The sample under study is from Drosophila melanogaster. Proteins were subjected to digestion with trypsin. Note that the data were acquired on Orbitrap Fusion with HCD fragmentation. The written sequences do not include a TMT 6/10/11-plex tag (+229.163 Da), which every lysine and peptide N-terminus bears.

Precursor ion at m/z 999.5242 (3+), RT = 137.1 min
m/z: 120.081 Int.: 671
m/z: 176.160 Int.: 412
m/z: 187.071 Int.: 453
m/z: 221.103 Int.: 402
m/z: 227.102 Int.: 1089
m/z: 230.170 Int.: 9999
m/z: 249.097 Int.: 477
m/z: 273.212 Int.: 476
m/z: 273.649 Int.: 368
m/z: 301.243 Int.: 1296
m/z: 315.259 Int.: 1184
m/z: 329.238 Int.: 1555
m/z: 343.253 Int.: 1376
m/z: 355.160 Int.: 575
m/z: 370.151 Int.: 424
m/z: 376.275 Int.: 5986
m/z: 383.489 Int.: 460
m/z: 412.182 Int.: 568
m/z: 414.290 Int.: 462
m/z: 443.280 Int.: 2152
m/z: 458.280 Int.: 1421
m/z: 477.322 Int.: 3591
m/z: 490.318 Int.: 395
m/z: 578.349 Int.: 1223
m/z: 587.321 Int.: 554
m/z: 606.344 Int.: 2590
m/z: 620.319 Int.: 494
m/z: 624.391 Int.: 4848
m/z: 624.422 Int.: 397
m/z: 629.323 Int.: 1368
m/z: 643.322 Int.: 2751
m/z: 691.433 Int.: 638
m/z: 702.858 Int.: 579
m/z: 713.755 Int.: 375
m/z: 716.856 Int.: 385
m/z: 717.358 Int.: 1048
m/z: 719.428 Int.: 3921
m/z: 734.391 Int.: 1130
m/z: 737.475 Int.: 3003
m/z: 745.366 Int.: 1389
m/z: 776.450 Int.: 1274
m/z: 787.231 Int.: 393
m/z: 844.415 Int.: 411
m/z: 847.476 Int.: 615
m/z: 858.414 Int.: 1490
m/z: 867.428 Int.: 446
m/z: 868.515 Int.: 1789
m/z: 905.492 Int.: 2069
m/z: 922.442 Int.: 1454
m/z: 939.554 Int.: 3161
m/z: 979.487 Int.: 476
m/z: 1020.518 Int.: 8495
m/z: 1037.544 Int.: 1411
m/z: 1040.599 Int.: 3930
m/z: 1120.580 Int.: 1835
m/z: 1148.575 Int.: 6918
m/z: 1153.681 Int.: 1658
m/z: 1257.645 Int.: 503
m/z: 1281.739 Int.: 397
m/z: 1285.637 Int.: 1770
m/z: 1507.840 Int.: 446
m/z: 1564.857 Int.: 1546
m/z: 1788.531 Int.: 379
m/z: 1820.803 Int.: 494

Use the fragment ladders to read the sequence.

Precursor m/z 999.5242 at 3+ works out to 2995.551 Da neutral mass.

y ladder from the C-terminus, baseline water + proton = 19.018:
y1 376.275: +357.257 = K(+229.16)
y2 477.322: +101.047 = T
y3 624.391: +147.069 = F
y4 737.475: +113.084 = L/I
y5 868.515: +131.040 = M
y6 939.554: +71.039 = A
y7 1040.599: +101.045 = T
y8 1153.681: +113.082 = L/I
y9 1281.739: +128.058 = Q
y11 1507.840: +226.101 = maybe E + P; order not shown
y12 1564.857: +57.017 = G
MH+ - last y ion: 1431.70 = an unresolved gap

b fragments, read from the N-terminus, starting with one proton (1.007):
b1 329.238: +328.231 = V with the terminal +229.16
b2 443.280: +114.042 = N
b3 606.344: +163.064 = Y
b4 719.428: +113.084 = L/I
b5 776.450: +57.022 = G
b6 905.492: +129.042 = E
b7 1020.518: +115.026 = D
b8 1148.575: +128.057 = Q
b9 1285.637: +137.062 = H

Across the two ladders, b 1285.637 to the complement of y 1564.857: 147.07 = F

From these steps alone: VNYLGEDQHFG<226.101>QLTAMLFTK. L stands for leucine or isoleucine, which have the same mass.

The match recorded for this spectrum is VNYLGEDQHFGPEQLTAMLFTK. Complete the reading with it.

226.101: PE, 226.095 by calculation
The peptide's calculated mass is 2995.552 Da.

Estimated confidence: 99%
Peak identities:
y1+ +K 376.275
y2+ +T 477.322
y3+ +F 624.391
y4+ +L 737.475
y5+ +M 868.515
y6+ +A 939.554
y7+ +T 1040.599
y8+ +L 1153.681
y9+ +Q 1281.739
y11+ +PE 1507.840
y12+ +G 1564.857
b1+ +V 329.238
b2+ +N 443.280
b3+ +Y 606.344
b4+ +L 719.428
b5+ +G 776.450
b6+ +E 905.492
b7+ +D 1020.518
b8+ +Q 1148.575
b9+ +H 1285.637
b9++ 643.322
b10++ +F 716.856
b11++ +G 745.366
b13++ +PE 858.414
b14++ +Q 922.442
a1+ 301.243
a3+ 578.349
a4+ 691.433
a8+ 1120.580
a9+ 1257.645
int(GE) 187.071
int(PE) 227.102
int(PEQ) 355.160
int(GPEQ) 412.182
imm(F) 120.081
intact tag 230.170